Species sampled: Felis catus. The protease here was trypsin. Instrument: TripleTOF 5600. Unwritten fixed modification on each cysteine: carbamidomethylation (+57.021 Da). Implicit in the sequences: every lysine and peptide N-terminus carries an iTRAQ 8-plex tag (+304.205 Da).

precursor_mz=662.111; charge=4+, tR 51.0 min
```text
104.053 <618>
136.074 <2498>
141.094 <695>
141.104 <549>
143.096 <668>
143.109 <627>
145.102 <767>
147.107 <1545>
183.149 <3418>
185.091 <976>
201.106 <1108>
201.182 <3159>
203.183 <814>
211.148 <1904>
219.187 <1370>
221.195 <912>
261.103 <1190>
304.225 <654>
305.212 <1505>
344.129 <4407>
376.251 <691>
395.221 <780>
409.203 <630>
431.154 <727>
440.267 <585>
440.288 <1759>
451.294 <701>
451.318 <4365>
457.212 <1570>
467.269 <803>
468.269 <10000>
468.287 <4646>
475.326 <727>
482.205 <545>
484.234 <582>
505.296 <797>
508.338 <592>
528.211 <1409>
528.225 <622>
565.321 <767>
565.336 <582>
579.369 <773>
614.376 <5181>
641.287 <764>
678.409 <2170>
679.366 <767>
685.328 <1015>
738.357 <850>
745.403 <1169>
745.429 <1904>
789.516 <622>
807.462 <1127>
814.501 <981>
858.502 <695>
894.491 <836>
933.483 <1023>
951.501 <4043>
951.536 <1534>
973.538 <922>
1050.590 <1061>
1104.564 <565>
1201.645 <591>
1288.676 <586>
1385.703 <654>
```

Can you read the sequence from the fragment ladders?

The neutral mass of the precursor (m/z 662.111, 4+) is 2644.415 Da.

We read the y series from the C-terminus, starting from water plus a proton (19.018):
y1 451.318: +432.300 = K(+304.21)
y2 614.376: +163.058 = Y
y3 745.429: +131.053 = M
y4 858.502: +113.073 = L/I
y5 973.538: +115.036 = D
y6 1104.564: +131.026 = M
y ion 1385.703: +281.139 = a stretch of undetermined residues
Spacing between the final y ion and MH+: 1259.72 = a stretch of undetermined residues

b series, read from the N-terminus, starting from a proton (1.007):
b1 468.269: +467.262 = Y with the terminal +304.21
b2 565.336: +97.067 = P
b3 678.409: +113.073 = L/I
b4 807.462: +129.053 = E
b5 894.491: +87.029 = S
b6 951.501: +57.010 = G

The complement of y 1385.703 lies 309.23 from b 951.501: a stretch of undetermined residues

From these steps alone: YPLESG[gap 309.23][gap 281.139]MDLMYK. Read L as L or I.

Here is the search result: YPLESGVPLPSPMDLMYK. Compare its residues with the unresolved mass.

The gap of 309.23 is VPL, calculated 309.205.
The gap of 281.139 is PSP, calculated 281.138.
Total: 2644.411 Da calculated, 2644.415 Da from the precursor.

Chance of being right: 99%
Peak labels:
104.05 imm M
136.07 imm Y
185.09 internal PS
305.21 tag ion
344.13 internal PMD
440.29 a1
451.32 y1
457.21 internal PMDL
468.27 b1
528.21 internal PSPMD
565.34 b2
614.38 y2
678.41 b3
745.43 y3
807.46 b4
858.50 y4
894.49 b5
933.48 b6-H2O
951.50 b6
973.54 y5
1050.59 b7
1104.56 y6
1201.65 y7
1288.68 y8
1385.70 y9